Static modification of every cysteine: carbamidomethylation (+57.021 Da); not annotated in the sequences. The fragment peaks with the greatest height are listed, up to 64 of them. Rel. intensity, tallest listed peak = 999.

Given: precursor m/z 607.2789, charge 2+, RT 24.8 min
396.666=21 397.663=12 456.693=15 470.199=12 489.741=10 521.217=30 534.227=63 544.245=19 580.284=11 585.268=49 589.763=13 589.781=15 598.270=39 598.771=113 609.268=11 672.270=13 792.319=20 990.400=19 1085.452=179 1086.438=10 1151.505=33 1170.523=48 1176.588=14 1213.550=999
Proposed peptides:
1. TGGLVNPDFQK with a calcium ion in place of two protons (+37.947 Da) (unlocalised) | about even
Assignments: y5 (672.270) | b8 (792.319) | prec-H2O^2 (598.270) | prec-NH3^2 (598.771) | prec (1213.550)

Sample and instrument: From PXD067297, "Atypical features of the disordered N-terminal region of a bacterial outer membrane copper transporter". The biological source of the sample is Caulobacter vibrioides NA1000. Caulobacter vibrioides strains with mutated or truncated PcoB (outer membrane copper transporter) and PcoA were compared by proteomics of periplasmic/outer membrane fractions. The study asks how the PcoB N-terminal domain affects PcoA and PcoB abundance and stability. The sample: strain: NA1000; medium: PYE. Digest: trypsin. The instrument was timsTOF Pro.